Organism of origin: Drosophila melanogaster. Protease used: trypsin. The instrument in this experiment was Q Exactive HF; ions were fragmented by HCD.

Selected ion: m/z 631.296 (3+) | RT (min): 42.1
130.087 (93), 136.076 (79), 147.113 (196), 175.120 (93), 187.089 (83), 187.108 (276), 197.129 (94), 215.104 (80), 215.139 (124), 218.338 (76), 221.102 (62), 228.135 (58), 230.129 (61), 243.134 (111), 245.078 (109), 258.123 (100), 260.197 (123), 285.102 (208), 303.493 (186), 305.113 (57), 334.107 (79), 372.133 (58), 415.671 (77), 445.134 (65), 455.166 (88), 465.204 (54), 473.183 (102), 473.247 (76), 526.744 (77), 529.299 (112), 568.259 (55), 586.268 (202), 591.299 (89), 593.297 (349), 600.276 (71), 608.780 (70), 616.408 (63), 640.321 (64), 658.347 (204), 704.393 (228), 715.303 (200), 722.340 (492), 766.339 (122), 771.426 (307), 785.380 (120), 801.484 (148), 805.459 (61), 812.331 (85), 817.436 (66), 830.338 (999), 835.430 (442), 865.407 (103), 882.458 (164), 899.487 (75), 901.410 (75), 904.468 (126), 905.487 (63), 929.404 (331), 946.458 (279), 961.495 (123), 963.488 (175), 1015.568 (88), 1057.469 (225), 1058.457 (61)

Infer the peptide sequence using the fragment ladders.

The precursor, m/z 631.296 with charge state 3+, has neutral mass 1890.866 Da.

y ions read from the C-terminal end; the starting point is water plus a proton (19.018):
y1 147.113: +128.095 = K
y2 260.197: +113.084 = L/I
y? 593.297: +333.100 = perhaps M(+15.99) + W (order unknown)
y? 722.340: +129.043 = E
y? 835.430: +113.090 = L/I
y? 963.488: +128.058 = Q
From the final y ion to the whole peptide (MH+): 928.39 = an unassigned stretch

From a start of one proton (1.007), the b ions read from the N-terminal end:
b2 285.102: +284.095 = perhaps H + M(+15.99) (order unknown)
b3 372.133: +87.031 = S
b4 473.183: +101.050 = T
b5 586.268: +113.085 = L/I
b6 715.303: +129.035 = E
b7 830.338: +115.035 = D
b8 929.404: +99.066 = V
b9 1057.469: +128.065 = Q

Sequence with mass gaps: [284.095 Da]STLEDVQLE[333.100 Da]LK. Read L as L or I.

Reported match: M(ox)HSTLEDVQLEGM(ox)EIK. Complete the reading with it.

Gap 284.095 -> M(ox)H (284.094)
Gap 333.100 -> GM(ox)E (333.099)
Its calculated mass is 1890.870 Da, and the precursor gives 1890.866.

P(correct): 99%
Interpreted peaks: 830.338: b7 | 722.340: y6 | 835.430: y7 | 593.297: y5 | 929.404: b8 | 771.426: y7-64 | 946.458: y8-17 | 187.108: internal DV-28 | 1057.469: b9 | 285.102: b2 | 586.268: b5 | 715.303: b6 | 147.113: y1 | 963.488: y8 | 215.139: internal TL | 260.197: y2 | 766.339: b7-64 | 529.299: y5-64 | 243.134: internal LE | 245.078: internal ED | 865.407: b8-64 | 473.183: b4 | 197.129: internal TL-18 | 130.087: y1-17 | 455.166: b4-18 | 812.331: b7-18 | 215.104: internal DV | 334.107: internal EGM(ox) | 415.671: b7^2 | 473.247: y8-18^2 | 901.410: a8 | 899.487: y8-64 | 221.102: b2-64 | 228.135: internal VQ | 372.133: b3 | 568.259: b5-18 | 465.204: b8^2